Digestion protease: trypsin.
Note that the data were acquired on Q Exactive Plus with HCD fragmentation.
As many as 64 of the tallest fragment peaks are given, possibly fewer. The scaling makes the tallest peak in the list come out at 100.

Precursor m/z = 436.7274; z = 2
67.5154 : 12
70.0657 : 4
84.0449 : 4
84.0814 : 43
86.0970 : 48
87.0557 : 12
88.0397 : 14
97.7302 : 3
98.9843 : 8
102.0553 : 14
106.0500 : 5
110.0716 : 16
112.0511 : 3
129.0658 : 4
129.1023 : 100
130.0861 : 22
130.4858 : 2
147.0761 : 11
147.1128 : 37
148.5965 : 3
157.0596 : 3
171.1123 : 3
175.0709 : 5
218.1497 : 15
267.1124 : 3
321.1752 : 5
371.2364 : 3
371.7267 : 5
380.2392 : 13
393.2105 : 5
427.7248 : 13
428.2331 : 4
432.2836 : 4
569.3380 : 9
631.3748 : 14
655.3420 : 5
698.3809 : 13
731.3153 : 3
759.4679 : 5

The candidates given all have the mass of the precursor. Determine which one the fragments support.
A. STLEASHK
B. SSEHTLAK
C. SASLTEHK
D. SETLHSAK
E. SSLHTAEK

B

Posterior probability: 0.99
Marked peaks:
| m/z | ion |
|---|---|
| 129.1023 | y1-18 |
| 86.0970 | L/I immonium |
| 84.0814 | K-17 immonium |
| 147.1128 | y1 |
| 130.0861 | y1-17 |
| 110.0716 | H immonium |
| 218.1497 | y2 |
| 102.0553 | E immonium |
| 427.7248 | precursor-18^2 |
| 698.3809 | y6 |
| 147.0761 | a2 |
| 569.3380 | y5 |
| 175.0709 | b2 |
| 393.2105 | y7^2 |
| 432.2836 | y4 |
| 84.0449 | E-18 immonium |
| 157.0596 | b2-18 |